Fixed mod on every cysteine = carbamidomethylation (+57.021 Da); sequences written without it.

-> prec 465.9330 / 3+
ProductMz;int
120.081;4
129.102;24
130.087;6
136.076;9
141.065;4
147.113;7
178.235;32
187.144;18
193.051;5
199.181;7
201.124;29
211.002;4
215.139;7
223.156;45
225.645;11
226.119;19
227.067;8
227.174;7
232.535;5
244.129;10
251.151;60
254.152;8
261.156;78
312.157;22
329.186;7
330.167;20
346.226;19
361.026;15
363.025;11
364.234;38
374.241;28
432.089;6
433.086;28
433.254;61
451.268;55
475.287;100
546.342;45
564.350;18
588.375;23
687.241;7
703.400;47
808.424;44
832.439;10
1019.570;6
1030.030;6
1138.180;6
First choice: HIISIEDITINK
Conf.: very high
Formula: C62H106N16O20; Theoretical neutral mass: 1394.7769 Da; Share of listed intensity explained: 81%; Backbone bonds with an ion: 10 of 11; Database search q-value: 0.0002; Observed mass: 1394.777 Da; Order not shown by the fragments: H1-I2
Fragment matches:
147.11 y1 +K
261.16 y2 +N
374.24 y3 +I
475.29 y4 +T
588.38 y5 +I
703.40 y6 +D
832.44 y7 +E
251.15 b2 +HI
364.23 b3 +I
451.27 b4 +S
564.35 b5 +I
808.42 b7 +ED
129.10 y1-H2O
130.09 y1-NH3
244.13 y2-NH3
346.23 b3-H2O
433.25 b4-H2O
546.34 b5-H2O
223.16 a2
187.14 int. IT-CO
199.18 int. II-CO
201.12 int. IS
215.14 int. IT
227.17 int. II
312.16 int. SIE-H2O
330.17 int. SIE

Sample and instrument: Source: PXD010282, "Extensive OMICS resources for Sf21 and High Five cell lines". The study covers Spodoptera frugiperda and Trichoplusia ni. Conditions of this sample: strain: High Five; material: cells; extract: tryptic peptides, high pH reversed-phase prefractionated; method: MaxQuant Andromeda peak list, HCD FTMS. Digestion of the proteins employed trypsin. Processing: isotope clusters collapsed and converted to charge 1; other peaks left as measured.